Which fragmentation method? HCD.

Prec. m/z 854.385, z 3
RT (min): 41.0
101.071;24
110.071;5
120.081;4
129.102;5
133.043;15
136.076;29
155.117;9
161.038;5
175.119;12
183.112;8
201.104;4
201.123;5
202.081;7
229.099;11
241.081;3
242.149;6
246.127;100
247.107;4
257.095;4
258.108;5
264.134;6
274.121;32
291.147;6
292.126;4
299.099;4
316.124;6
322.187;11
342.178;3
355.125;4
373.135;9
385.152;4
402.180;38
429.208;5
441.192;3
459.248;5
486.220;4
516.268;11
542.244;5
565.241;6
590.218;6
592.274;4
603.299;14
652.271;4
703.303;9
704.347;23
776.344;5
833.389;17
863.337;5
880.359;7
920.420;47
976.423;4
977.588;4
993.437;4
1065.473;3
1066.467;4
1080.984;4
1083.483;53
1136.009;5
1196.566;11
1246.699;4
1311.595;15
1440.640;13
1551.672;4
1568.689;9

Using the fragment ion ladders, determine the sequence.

Precursor neutral mass is 2560.133 Da (m/z 854.385, charge state 3+).

y ions: C-terminus first, starting mass water plus a proton (19.018):
y1 175.119: +156.101 = R
y2 322.187: +147.068 = F
y3 459.248: +137.061 = H
y4 516.268: +57.020 = G
y5 603.299: +87.031 = S
y6 704.347: +101.048 = T
y7 833.389: +129.042 = E
y8 920.420: +87.031 = S
y9 1083.483: +163.063 = Y
y10 1196.566: +113.083 = L/I
y11 1311.595: +115.029 = D
y12 1440.640: +129.045 = E
y13 1568.689: +128.049 = Q
MH+ - last y ion: 992.45 = a gap, not read here

With a proton (1.007) as the starting point, the b ladder from the N-terminus reads:
b2 274.121: +273.114 = a gap (could be C(+57.02) + L/I, or S + W, in either order)
b3 402.180: +128.059 = Q
b4 565.241: +163.061 = Y
b5 652.271: +87.030 = S
b7 880.359: +228.088 = a gap (could be M + P, or N + N, in either order)
b8 993.437: +113.078 = L/I

Sequence with mass gaps: <273.114>QYS<228.088>LQEDLYSETSGHFR. Any L could be I.

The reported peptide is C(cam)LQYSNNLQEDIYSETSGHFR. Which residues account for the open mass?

273.114: C(cam)L, 273.115 by calculation
228.088: NN, 228.086 by calculation
Peptide mass: 2560.129 Da (calculated).

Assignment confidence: 0.99
Assignments: 246.127: a2 | 1083.483: y9 | 920.420: y8 | 402.180: b3 | 274.121: b2 | 136.076: imm(Y) | 101.071: imm(Q) | 704.347: y6 | 833.389: y7 | 133.043: a1 | 1311.595: y11 | 603.299: y5 | 1440.640: y12 | 175.119: y1 | 1196.566: y10 | 516.268: y4 | 322.187: y2 | 373.135: internal-QED | 1568.689: y13 | 202.081: internal-SN | 880.359: b7 | 242.149: internal-LQ | 264.134: internal-QY-CO | 316.124: internal-SNN | 565.241: b4 | 1136.009: y19-NH3^2 | 863.337: b7-NH3 | 110.071: imm(H) | 542.244: y9^2 | 429.208: internal-SNNL | 459.248: y3 | 776.344: y13-NH3^2 | 258.108: internal-QE | 486.220: internal-LQED | 385.152: b3-NH3 | 355.125: internal-QED-H2O | 993.437: b8 | 1066.467: y9-NH3 | 1551.672: y13-NH3 | 976.423: b8-NH3 | 120.081: imm(F) | 292.126: internal-QY | 652.271: b5 | 1065.473: y9-H2O | 342.178: internal-NNL